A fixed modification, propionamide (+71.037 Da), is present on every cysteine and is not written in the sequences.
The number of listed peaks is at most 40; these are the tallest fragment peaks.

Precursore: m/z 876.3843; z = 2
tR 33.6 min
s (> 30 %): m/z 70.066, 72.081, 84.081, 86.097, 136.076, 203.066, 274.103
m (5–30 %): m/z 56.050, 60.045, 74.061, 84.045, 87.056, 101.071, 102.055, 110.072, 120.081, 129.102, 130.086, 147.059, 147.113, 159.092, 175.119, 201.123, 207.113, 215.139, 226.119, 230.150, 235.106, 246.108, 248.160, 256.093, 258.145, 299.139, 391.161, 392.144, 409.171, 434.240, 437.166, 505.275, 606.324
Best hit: SDAYYCTGDVTAWTK (confidence 99%)
Modifications: only the fixed ones
Precursor mass error: +1.8 ppm
Matched intensity: 59%
Bonds covered: 8 of 14
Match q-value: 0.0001
From protein: Poly [ADP-ribose] polymerase 1 (PARP1, P09874)
Position in protein: 306-320
Species: Homo sapiens
Neutral mass: 1750.754 Da
Peak assignments: 60.045 -> a1 | 72.081 -> immonium V | 74.061 -> immonium T | 84.081 -> immonium K-NH3 | 129.102 -> y1-H2O | 130.086 -> y1-NH3 | 136.076 -> immonium Y | 147.113 -> y1 | 159.092 -> immonium W | 201.123 -> int(VT) | 203.066 -> b2 | 207.113 -> int(AY-CO) | 230.150 -> y2-H2O | 235.106 -> int(AY) | 246.108 -> a3 | 248.160 -> y2 | 256.093 -> b3-H2O | 274.103 -> b3 | 409.171 -> a4 | 434.240 -> y3 | 437.166 -> b4 | 505.275 -> y4 | 606.324 -> y5

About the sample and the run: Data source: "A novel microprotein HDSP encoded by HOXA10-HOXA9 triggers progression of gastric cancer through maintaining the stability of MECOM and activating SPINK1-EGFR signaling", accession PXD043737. Organism: Homo sapiens. Protease for the digest: trypsin. The spectra come from Q Exactive HF, and fragmentation was by HCD.